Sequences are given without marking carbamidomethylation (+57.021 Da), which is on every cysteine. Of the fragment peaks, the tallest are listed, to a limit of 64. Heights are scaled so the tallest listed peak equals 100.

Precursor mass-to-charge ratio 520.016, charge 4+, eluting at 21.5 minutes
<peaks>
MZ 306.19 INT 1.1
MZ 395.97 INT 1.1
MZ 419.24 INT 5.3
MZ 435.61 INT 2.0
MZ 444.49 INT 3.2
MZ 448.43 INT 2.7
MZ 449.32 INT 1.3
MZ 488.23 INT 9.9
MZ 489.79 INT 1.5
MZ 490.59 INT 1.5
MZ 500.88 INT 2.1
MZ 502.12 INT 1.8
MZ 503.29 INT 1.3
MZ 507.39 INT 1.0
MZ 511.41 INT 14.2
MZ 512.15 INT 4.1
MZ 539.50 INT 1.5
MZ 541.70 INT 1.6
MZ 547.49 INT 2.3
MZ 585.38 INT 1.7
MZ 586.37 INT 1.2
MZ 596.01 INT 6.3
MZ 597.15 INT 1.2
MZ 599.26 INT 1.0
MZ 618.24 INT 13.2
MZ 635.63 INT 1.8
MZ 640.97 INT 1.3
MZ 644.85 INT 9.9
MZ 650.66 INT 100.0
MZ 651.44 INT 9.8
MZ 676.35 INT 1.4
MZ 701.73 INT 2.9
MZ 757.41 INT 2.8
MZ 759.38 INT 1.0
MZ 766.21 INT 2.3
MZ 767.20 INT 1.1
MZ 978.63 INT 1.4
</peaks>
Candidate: KPGMSRDDLVSTNEKIMR (confidence 0.99)
Modifications: none; Formula: C85H149N27O29S2; Share of listed intensity explained: 68%; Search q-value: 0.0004; From protein: Malate dehydrogenase (mdh, P49814); Position in protein: 88-105; Protein's organism: Bacillus subtilis; Residues the ladder does not order: G3-D8, V10-E14, I16-R18
Ion assignments:
* 419.24 = y3
* 444.49 = b8 2+
* 500.88 = b9 2+
* 511.41 = b14 3+
* 547.49 = y4
* 596.01 = y10 2+
* 618.24 = y16 3+
* 650.66 = y17 3+
* 766.21 = b14 2+

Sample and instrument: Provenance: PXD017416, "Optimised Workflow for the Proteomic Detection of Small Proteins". Source species: Bacillus subtilis subsp. subtilis str. 168. The sample: strain: 168 trp+; material: cells (intracellular proteins); extract: Arg-C digest; method: LTQ Orbitrap Elite, CID. Fragmentation mode: CID. Expect fragment mass errors of up to 0.5 m/z.